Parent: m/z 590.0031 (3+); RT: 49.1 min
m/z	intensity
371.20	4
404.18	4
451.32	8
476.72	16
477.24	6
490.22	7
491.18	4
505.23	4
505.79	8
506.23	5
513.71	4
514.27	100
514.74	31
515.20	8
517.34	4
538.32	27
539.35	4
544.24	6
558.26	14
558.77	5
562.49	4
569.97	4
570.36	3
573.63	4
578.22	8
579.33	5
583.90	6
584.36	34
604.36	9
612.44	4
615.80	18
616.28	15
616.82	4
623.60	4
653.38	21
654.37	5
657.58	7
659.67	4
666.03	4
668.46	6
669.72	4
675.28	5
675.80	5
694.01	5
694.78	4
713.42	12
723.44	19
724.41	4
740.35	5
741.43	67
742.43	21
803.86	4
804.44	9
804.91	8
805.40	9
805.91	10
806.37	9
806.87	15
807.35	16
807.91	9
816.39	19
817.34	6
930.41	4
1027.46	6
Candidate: [+304.2071]-VISHPNYDSK[+304.2071]
Probability correct: 99%
Runners-up: none found
Modified residues: a TMTpro tag on the N-terminus and a TMTpro tag on K10
Molecular formula: C67[13C]14H128N16[15N]4O23
Precursor mass error: +3.5 ppm
Measured neutral mass: 1766.987 Da
Fragment assignments: b1 (404.18) | y1 (451.32) | b6++ (476.72) | y6++ (514.27) | b2 (517.34) | y2 (538.32) | y2 M+1 (539.35) | b7++ (558.26) | prec-H2O+++ (584.36) | b3 (604.36) | b8++ (615.80) | y3 (653.38) | y3 M+1 (654.37) | a4 (713.42) | b4-H2O (723.44) | b4-H2O M+1 (724.41) | b4 (741.43) | b4 M+1 (742.43) | y4 (816.39) | y4 M+1 (817.34) | y5 (930.41) | y6 (1027.46)

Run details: The sample was obtained from Macaca mulatta. Cleaved with trypsin. The instrument in this experiment was Orbitrap Fusion. The fragment scans are low resolution (about ±0.5 m/z).